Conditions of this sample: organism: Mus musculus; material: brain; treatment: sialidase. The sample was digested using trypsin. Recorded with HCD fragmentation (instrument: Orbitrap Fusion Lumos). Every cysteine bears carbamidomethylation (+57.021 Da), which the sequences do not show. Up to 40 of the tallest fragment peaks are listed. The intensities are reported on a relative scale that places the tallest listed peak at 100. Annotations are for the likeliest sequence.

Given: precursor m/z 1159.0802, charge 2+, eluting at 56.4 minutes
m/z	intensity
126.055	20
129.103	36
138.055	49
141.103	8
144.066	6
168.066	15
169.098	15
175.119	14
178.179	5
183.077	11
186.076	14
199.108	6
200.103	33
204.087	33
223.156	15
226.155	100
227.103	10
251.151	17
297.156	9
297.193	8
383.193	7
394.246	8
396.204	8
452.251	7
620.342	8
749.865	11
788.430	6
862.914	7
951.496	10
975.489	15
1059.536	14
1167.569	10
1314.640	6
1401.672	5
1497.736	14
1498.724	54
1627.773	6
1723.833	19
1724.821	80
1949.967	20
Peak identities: 175.119 y1 +R, 788.430 y7, 951.496 y8 +Y, 1167.569 y10 +SE, 1314.640 y11 +F, 1401.672 y12 +S, 1498.724 y13 +P, 749.865 y13++, 1627.773 y14 +E, 1724.821 y15 +P, 862.914 y15++, 1949.967 y17 +PK, 975.489 y17++, 1059.536 y19++ +PA, 200.103 b2 +AQ, 297.156 b3 +P, 183.077 b2-NH3, 141.103 PA-CO internal, 169.098 PA internal, 199.108 PE-CO internal, 226.155 PK internal, 227.103 PE internal, 297.193 APK internal, 394.246 PAPK internal, 452.251 PKPE internal, 620.342 PAPKPE internal
Candidate sequences:
  AQPAPKPEPSFSEYASVQVQ(deam)R, tentative, 55%
  AQPAPKPEPSFSEYASVQ(deam)VQR, tentative, 40%
Same sequence; the site is what is uncertain.